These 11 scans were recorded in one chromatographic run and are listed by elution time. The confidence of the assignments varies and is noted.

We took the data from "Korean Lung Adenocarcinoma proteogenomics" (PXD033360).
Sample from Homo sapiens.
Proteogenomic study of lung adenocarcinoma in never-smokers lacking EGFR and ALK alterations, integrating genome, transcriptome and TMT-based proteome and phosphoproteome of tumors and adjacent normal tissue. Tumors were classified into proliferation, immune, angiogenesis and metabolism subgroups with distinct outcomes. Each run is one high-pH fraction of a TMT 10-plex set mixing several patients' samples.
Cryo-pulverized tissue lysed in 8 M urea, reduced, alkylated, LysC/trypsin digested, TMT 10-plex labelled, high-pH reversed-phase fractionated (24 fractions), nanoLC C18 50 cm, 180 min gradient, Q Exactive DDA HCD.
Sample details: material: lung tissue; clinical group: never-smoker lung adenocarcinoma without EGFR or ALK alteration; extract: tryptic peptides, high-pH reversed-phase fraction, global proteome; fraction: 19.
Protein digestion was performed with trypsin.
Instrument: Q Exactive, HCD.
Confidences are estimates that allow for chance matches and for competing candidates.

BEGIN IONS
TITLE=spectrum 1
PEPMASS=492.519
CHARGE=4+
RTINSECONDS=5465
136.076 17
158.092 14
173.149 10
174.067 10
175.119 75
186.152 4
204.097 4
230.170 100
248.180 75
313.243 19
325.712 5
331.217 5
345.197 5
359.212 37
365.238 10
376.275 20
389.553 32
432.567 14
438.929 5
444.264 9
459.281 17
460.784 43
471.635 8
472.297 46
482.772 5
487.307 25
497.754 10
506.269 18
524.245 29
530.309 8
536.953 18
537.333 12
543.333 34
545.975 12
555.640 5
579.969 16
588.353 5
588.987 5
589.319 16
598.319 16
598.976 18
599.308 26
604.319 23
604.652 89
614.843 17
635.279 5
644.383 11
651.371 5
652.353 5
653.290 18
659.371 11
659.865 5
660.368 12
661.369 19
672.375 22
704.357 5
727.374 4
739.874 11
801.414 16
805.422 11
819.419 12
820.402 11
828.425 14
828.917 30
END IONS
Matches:
1) [TMT6plex]-ELAEEK[TMT6plex]REGYER - 85%
PTMs: a TMT 6/10/11-plex tag on the N-terminus and a TMT 6/10/11-plex tag on K6
Peak labels:
136.076,immonium Y
158.092,y1-NH3+
175.119,y1+
230.170,tag ion
331.217,a1+
359.212,b1+
389.553,y7+++
432.567,y8+++
438.929,b7+++
472.297,b2+
524.245,y4+
536.953,y11+++
543.333,b3+
598.319,b11+++
635.279,y5-H2O+
644.383,a4+
653.290,y5+
672.375,b4+
704.357,y9-NH3++
739.874,y10-NH3++
801.414,b5+

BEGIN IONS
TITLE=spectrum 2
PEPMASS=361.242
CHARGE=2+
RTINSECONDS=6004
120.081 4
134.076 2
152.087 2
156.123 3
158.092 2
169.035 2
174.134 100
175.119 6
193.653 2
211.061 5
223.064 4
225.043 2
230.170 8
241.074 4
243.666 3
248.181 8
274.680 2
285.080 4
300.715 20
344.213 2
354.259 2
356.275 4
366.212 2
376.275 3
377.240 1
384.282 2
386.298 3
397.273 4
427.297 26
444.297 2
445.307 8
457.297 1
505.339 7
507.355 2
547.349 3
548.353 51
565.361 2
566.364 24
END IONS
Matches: no reliable match

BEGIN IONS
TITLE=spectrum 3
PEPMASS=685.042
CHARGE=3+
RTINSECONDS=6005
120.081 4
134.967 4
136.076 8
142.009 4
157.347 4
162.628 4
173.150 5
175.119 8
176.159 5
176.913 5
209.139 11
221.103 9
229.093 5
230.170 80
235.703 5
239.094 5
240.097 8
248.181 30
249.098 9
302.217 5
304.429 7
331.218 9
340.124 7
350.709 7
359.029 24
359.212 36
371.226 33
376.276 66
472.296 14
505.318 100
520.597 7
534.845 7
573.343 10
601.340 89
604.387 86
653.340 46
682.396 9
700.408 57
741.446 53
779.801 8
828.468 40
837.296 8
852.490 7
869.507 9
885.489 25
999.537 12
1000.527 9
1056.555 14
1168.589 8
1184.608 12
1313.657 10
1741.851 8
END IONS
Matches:
1) [TMT6plex]-ELEVQGNGQQHVEK[TMT6plex] - 99%
PTMs: a TMT 6/10/11-plex tag on the N-terminus and a TMT 6/10/11-plex tag on K14
Peak labels:
229.093,internal-GNG
230.170,tag ion
331.218,a1+
359.212,b1+
371.226,y4++
376.276,y1+
472.296,b2+
505.318,y2+
573.343,a3+
601.340,b3+
604.387,y3+
682.396,b4-H2O+
700.408,b4+
741.446,y4+
828.468,b5+
869.507,y5+
885.489,b6+
999.537,b7+
1056.555,b8+
1184.608,b9+

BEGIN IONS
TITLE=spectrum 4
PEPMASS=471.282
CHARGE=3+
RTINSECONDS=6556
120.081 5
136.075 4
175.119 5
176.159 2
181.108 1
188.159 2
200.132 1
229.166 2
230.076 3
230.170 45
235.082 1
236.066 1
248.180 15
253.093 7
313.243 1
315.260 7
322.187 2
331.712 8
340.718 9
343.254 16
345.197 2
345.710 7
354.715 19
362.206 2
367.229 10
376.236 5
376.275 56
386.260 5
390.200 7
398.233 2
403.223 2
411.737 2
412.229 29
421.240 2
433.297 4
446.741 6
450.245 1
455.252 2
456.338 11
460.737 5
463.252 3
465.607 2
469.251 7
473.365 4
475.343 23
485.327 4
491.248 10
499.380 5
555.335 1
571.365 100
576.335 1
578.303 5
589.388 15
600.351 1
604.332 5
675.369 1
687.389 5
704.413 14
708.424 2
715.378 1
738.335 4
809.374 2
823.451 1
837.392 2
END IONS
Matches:
1) [TMT6plex]-LLDHDNVK[TMT6plex] - 99%
PTMs: a TMT 6/10/11-plex tag on the N-terminus and a TMT 6/10/11-plex tag on K8
Peak labels:
230.076,internal-DN
230.170,tag ion
253.093,internal-DH
315.260,a1+
343.254,b1+
345.710,b4-H2O++
354.715,b4++
376.275,y1+
403.223,b5-H2O++
412.229,b5++
421.240,y5++
456.338,b2+
460.737,b6-NH3++
465.607,p-NH3+++
469.251,b6++
475.343,y2+
571.365,b3+
589.388,y3+
687.389,y4-NH3+
704.413,y4+
708.424,b4+
823.451,b5+

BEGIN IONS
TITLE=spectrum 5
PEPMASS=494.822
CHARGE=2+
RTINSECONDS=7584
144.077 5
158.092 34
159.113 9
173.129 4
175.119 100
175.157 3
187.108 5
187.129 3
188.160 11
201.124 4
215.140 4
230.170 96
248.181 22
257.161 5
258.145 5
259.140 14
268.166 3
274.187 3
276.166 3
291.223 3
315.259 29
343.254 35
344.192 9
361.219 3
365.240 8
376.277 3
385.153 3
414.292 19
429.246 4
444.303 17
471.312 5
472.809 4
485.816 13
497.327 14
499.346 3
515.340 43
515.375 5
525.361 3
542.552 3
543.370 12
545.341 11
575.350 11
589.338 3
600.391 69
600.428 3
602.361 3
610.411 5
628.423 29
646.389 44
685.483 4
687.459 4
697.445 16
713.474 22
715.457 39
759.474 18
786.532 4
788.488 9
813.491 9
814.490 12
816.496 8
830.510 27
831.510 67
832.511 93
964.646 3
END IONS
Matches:
1) [TMT6plex]-LATLSVR - 85%
PTMs: a TMT 6/10/11-plex tag on the N-terminus
Peak labels:
158.092,y1-NH3+
159.113,internal-SV-CO
173.129,internal-LS-CO
175.119,y1+
187.108,internal-SV
201.124,internal-LS
215.140,internal-TL
230.170,tag ion
257.161,y2-NH3+
274.187,y2+
315.259,a1+
343.254,b1+
344.192,y3-NH3+
361.219,y3+
414.292,b2+
485.816,p-H2O++
497.327,b3-H2O+
515.340,b3+
575.350,y5+
600.428,a4+
610.411,b4-H2O+
628.423,b4+
646.389,y6+
687.459,a5+
697.445,b5-H2O+
715.457,b5+

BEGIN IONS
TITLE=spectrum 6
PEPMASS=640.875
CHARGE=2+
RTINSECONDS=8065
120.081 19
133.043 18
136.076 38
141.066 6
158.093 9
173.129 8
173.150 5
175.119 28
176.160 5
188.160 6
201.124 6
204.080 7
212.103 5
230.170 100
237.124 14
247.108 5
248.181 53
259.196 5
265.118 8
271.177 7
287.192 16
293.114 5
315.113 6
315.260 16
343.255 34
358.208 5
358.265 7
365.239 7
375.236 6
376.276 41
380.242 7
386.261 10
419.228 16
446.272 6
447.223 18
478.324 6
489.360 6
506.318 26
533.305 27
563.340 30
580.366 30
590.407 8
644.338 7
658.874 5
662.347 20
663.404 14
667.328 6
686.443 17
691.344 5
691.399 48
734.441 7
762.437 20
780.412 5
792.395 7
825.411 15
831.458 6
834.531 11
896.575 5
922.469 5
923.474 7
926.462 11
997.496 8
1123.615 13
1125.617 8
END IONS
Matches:
1) [TMT6plex]-GC[Carbamidomethyl]PFTIK[TMT6plex] - 95%
PTMs: a TMT 6/10/11-plex tag on the N-terminus, carbamidomethylation on C2 and a TMT 6/10/11-plex tag on K7
Peak labels:
120.081,immonium F
133.043,immonium C(cam)
230.170,tag ion
259.196,a1+
287.192,b1+
358.265,y1-H2O+
376.276,y1+
419.228,a2+
447.223,b2+
489.360,y2+
590.407,y3+
691.344,b4+
792.395,b5+
834.531,y5+

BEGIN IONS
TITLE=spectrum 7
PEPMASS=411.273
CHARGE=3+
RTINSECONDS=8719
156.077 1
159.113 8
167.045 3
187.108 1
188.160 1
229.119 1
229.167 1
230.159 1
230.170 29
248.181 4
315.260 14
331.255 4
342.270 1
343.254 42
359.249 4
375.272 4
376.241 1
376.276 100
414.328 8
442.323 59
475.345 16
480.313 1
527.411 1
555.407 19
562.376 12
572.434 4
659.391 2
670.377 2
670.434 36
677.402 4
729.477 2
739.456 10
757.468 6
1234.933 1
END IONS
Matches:
1) [TMT6plex]-LVLDSVK[TMT6plex] - 99%
PTMs: a TMT 6/10/11-plex tag on the N-terminus and a TMT 6/10/11-plex tag on K7
Peak labels:
159.113,internal-SV-CO
187.108,internal-SV
229.119,internal-LD
230.170,tag ion
315.260,a1+
343.254,b1+
359.249,y1-NH3+
376.276,y1+
414.328,a2+
442.323,b2+
475.345,y2+
527.411,a3+
555.407,b3+
562.376,y3+
659.391,y4-H2O+
670.434,b4+
677.402,y4+
739.456,b5-H2O+
757.468,b5+

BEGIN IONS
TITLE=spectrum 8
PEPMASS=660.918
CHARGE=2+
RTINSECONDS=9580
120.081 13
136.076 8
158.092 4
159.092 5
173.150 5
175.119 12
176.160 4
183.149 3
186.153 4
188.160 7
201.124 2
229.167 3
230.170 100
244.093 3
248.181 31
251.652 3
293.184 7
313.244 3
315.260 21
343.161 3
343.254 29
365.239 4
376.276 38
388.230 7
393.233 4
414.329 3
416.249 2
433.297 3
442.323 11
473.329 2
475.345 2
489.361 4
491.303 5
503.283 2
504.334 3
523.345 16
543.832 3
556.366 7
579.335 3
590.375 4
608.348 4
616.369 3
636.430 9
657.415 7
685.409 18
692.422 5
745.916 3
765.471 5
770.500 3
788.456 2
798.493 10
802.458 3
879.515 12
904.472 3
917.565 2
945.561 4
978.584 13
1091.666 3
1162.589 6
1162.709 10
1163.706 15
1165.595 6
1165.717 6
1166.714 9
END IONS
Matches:
1) [TMT6plex]-IVNELFK[TMT6plex] - 99%
PTMs: a TMT 6/10/11-plex tag on the N-terminus and a TMT 6/10/11-plex tag on K7
Peak labels:
120.081,immonium F
230.170,tag ion
315.260,a1+
343.161,internal-VNE
343.254,b1+
376.276,y1+
414.329,a2+
442.323,b2+
523.345,y2+
556.366,b3+
636.430,y3+
657.415,a4+
685.409,b4+
765.471,y4+
770.500,a5+
798.493,b5+
879.515,y5+
917.565,a6+
945.561,b6+
978.584,y6+

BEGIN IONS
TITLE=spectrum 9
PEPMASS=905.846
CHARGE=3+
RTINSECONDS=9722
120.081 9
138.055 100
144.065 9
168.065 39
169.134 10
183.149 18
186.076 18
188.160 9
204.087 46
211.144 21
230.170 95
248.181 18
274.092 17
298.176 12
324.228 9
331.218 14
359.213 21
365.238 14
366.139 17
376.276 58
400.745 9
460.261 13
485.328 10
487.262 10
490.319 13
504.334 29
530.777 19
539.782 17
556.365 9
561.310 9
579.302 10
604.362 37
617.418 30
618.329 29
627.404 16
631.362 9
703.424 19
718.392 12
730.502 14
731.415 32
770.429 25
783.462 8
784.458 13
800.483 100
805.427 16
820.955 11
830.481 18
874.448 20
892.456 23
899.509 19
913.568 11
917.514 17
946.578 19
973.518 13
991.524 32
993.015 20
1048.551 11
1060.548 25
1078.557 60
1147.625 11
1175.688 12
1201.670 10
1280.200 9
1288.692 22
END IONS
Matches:
1) [TMT6plex]-LSNSSSSVSPLILSSNLPVNNK[TMT6plex] - 99%
PTMs: a TMT 6/10/11-plex tag on the N-terminus and a TMT 6/10/11-plex tag on K22
Peak labels:
230.170,tag ion
298.176,internal-SPL
324.228,internal-PLI
376.276,y1+
400.745,y5++
490.319,y2+
604.362,y3+
631.362,b4+
703.424,y4+
718.392,b5+
783.462,y5-NH3+
800.483,y5+
805.427,b6+
874.448,b7-H2O+
892.456,b7+
913.568,y6+
973.518,b8-H2O+
991.524,b8+
1060.548,b9-H2O+
1078.557,b9+
1201.670,y9+
1288.692,b11+

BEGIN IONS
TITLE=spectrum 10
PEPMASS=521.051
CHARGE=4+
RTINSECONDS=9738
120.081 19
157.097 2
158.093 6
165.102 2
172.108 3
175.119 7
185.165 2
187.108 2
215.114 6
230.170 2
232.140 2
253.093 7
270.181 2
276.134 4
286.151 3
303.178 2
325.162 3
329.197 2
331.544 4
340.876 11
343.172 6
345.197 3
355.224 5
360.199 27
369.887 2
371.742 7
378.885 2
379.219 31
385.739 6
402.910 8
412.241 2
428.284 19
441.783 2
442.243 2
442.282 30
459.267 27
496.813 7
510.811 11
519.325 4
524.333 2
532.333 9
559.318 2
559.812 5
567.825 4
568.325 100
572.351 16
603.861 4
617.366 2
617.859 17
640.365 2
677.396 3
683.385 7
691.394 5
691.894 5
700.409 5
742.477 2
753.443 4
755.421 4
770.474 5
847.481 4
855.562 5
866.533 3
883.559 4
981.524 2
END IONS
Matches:
1) [TMT6plex]-DRVGLIHDVFQLVGAGR - 99%
PTMs: a TMT 6/10/11-plex tag on the N-terminus
Peak labels:
120.081,immonium F
157.097,internal-VG
158.093,y1-NH3+
175.119,y1+
215.114,y2-NH3+
230.170,tag ion
232.140,y2+
253.093,internal-HD
270.181,internal-VGL
276.134,internal-FQ
286.151,y3-NH3+
303.178,y3+
329.197,b4++
340.876,b7+++
343.172,y4-NH3+
345.197,b1+
360.199,y4+
379.219,b8+++
385.739,b5++
412.241,b9+++
442.243,y5-NH3+
442.282,b6++
459.267,y5+
510.811,b7++
559.318,b8-H2O++
559.812,b8-NH3++
568.325,b8++
572.351,y6+
617.859,b9++
640.365,b4-NH3+
683.385,y7-NH3+
691.394,b10++
691.894,b10++ iso1
700.409,y7+
742.477,a5+
753.443,b5-NH3+
755.421,b11++
770.474,b5+
847.481,y8+
855.562,a6+
866.533,b6-NH3+
883.559,b6+

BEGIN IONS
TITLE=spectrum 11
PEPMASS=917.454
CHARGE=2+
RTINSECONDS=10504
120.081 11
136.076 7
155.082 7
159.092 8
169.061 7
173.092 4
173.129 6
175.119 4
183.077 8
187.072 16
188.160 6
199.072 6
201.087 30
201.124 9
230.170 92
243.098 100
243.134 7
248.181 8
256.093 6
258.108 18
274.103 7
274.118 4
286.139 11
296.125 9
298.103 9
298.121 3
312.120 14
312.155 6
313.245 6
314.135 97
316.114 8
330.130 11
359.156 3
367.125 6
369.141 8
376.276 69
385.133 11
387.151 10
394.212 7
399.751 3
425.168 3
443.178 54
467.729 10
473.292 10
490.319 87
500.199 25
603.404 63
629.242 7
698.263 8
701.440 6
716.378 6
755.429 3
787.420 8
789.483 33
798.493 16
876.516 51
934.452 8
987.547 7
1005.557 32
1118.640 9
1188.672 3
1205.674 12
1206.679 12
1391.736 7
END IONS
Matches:
1) [Acetyl]-AEAEGESLESWLNK[TMT6plex] - 99%
PTMs: acetylation on the N-terminus and a TMT 6/10/11-plex tag on K14
Peak labels:
159.092,immonium W
169.061,internal-EG-H2O
173.092,internal-EA-CO
173.129,internal-SL-CO
183.077,internal-EA-H2O
187.072,internal-EG
201.087,internal-EA
201.124,internal-SL
230.170,tag ion
243.098,b2+
243.134,internal-LE
256.093,internal-GES-H2O
258.108,internal-AEG
274.103,internal-GES
274.118,internal-SW
286.139,a3+
296.125,b3-H2O+
298.103,internal-EGE-H2O
312.120,internal-EAE-H2O
314.135,b3+
316.114,internal-EGE
330.130,internal-EAE
376.276,y1+
387.151,internal-EAEG
425.168,b4-H2O+
443.178,b4+
473.292,y2-NH3+
490.319,y2+
500.199,b5+
603.404,y3+
629.242,b6+
698.263,b7-H2O+
789.483,y4+
876.516,y5+
987.547,y6-H2O+
1005.557,y6+
1118.640,y7+
1205.674,y8+
1206.679,y8+ iso1
1391.736,y10+